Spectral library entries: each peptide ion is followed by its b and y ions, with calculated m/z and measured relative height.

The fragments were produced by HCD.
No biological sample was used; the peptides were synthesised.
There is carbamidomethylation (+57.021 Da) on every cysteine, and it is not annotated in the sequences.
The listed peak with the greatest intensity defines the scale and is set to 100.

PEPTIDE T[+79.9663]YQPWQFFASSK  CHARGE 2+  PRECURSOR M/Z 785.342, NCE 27
147.113 | 1 y1
234.145 | 3 y2
321.177 | 4 y3
345.085 | 3 b2
392.214 | 3 y4
473.143 | 7 b3
500.748 | 1 y8^2+
539.282 | 3 y5
549.274 | 14 y9^2+
613.304 | 4 y10^2+
686.351 | 5 y6
814.409 | 4 y7
1000.489 | 3 y8
1097.542 | 100 y9
1225.600 | 3 y10
1388.663 | 3 y11

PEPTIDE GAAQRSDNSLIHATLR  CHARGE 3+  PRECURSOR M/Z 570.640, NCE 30
129.066 | 4 b2
175.119 | 9 y1
200.103 | 3 b3
299.177 | 72 y5^2+
355.719 | 15 y6^2+
389.251 | 14 y3
412.261 | 3 y7^2+
444.202 | 14 b9^2+
455.777 | 4 y8^2+
460.288 | 52 y4
500.744 | 6 b10^2+
512.799 | 8 y9^2+
557.286 | 3 b11^2+
570.312 | 20 y10^2+
597.347 | 100 y5
613.828 | 3 y11^2+
625.815 | 14 b12^2+
661.334 | 6 b13^2+
686.322 | 13 b7
710.431 | 41 y6
711.858 | 3 b14^2+
755.908 | 3 y13^2+
791.426 | 13 y14^2+
800.365 | 5 b8
823.515 | 5 y7
887.397 | 32 b9
1000.481 | 49 b10
1113.565 | 37 b11

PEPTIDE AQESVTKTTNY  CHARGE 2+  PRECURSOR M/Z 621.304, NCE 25
182.081 | 9 y1
200.103 | 79 b2
296.124 | 13 y2
329.146 | 26 b3
397.172 | 3 y3
416.178 | 7 b4
498.219 | 6 y4
515.246 | 7 b5
521.756 | 6 y9^2+
530.767 | 5 b10^2+
585.786 | 6 y10^2+
616.294 | 4 b6
626.314 | 14 y5
727.362 | 50 y6
744.389 | 2 b7
826.430 | 20 y7
845.436 | 5 b8
913.463 | 50 y8
946.484 | 11 b9
1042.505 | 100 y9
1060.527 | 10 b10

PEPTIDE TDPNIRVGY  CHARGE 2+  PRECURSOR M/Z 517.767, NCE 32
182.081 | 33 y1
217.082 | 19 b2
239.103 | 6 y2
338.171 | 2 y3
409.730 | 100 y7^2+
467.243 | 1 y8^2+
494.272 | 14 y4
607.356 | 24 y5
697.363 | 1 b6
721.399 | 48 y6
818.452 | 75 y7
853.453 | 7 b8
933.479 | 2 y8

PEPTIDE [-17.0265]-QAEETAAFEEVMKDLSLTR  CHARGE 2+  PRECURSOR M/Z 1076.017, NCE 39
175.119 | 50 y1
183.076 | 20 b2
276.167 | 11 y2
312.119 | 59 b3
441.162 | 19 b4
476.283 | 24 y4
542.209 | 44 b5
589.367 | 100 y5
613.246 | 24 b6
684.284 | 24 b7
704.394 | 38 y6
734.379 | 10 y12^2+
832.489 | 34 y7
963.529 | 62 y8
1062.598 | 36 y9
1191.640 | 37 y10
1320.683 | 45 y11
1467.751 | 48 y12
1538.788 | 32 y13
1609.825 | 16 y14

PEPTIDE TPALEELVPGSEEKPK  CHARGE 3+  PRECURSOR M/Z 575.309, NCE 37
147.113 | 4 y1
199.108 | 9 b2
244.166 | 32 y2
270.145 | 19 b3
359.193 | 1 y6^2+
372.261 | 15 y3
383.229 | 19 b4
387.703 | 2 y7^2+
436.230 | 100 y8^2+
501.303 | 10 y4
512.271 | 22 b5
630.346 | 5 y5
641.314 | 66 b6
717.378 | 15 y6
754.398 | 27 b7
774.399 | 41 y7
853.467 | 5 b8
871.452 | 66 y8
970.520 | 2 y9

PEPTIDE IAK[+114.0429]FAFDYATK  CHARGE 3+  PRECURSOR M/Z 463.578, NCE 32
147.113 | 28 y1
185.128 | 31 b2
214.137 | 4 b3^2+
241.634 | 3 y4^2+
248.160 | 64 y2
299.148 | 3 y5^2+
319.198 | 53 y3
372.682 | 7 y6^2+
427.266 | 21 b3
482.261 | 72 y4
574.335 | 10 b4
597.288 | 100 y5
602.803 | 7 y9^2+
638.322 | 5 y10^2+
645.372 | 21 b5
744.356 | 81 y6
815.393 | 52 y7
962.462 | 61 y8

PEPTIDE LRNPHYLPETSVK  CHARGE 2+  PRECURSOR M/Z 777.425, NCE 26
147.113 | 15 y1
246.181 | 7 y2
270.192 | 10 b2
333.213 | 8 y3
384.235 | 15 b3
434.261 | 33 y4
611.322 | 7 b10^2+
618.347 | 16 b5
654.838 | 34 b11^2+
660.356 | 79 y6
704.373 | 35 b12^2+
773.440 | 24 y7
781.410 | 33 b6
894.494 | 100 b7
936.504 | 6 y8
1120.590 | 28 b9
1170.615 | 8 y10
1284.658 | 9 y11
1407.738 | 8 b12

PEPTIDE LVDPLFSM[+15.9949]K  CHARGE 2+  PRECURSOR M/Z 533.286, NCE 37
147.113 | 10 y1
213.160 | 81 b2
294.148 | 33 y2
328.187 | 29 b3
369.696 | 33 y6^2+
381.180 | 79 y3
425.239 | 3 b4
528.249 | 78 y4
641.333 | 28 y5
738.385 | 100 y6
853.412 | 33 y7
952.481 | 5 y8

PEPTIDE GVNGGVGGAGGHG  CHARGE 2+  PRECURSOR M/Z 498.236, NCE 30
157.097 | 21 b2
213.098 | 11 y2
270.120 | 6 y3
271.140 | 7 b3
327.141 | 12 y4
328.162 | 11 b4
363.170 | 2 y10^2+
385.183 | 6 b5
398.178 | 6 y5
420.191 | 5 y11^2+
455.200 | 16 y6
512.221 | 100 y7
611.290 | 19 y8
668.311 | 22 y9
725.333 | 34 y10
839.375 | 24 y11

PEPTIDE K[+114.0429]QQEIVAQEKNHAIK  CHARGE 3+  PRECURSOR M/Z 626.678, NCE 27
147.113 | 26 y1
260.197 | 14 y2
331.234 | 8 y3
355.719 | 6 y6^2+
371.204 | 31 b2
420.240 | 6 y7^2+
420.732 | 8 b6^2+
468.293 | 6 y4
484.270 | 8 y8^2+
499.262 | 8 b3
519.788 | 25 y9^2+
520.280 | 15 b8^2+
569.322 | 17 y10^2+
582.336 | 14 y5
625.864 | 15 y11^2+
628.305 | 19 b4
690.386 | 26 y12^2+
705.870 | 5 b11^2+
710.431 | 17 y6
741.389 | 33 b5
754.415 | 100 y13^2+
774.400 | 13 b12^2+
809.918 | 46 b13^2+
818.444 | 30 y14^2+
839.473 | 23 y7
840.457 | 28 b6
866.460 | 44 b14^2+
911.495 | 12 b7
967.532 | 15 y8
1038.569 | 20 y9
1039.553 | 12 b8
1137.637 | 6 y10
1168.596 | 3 b9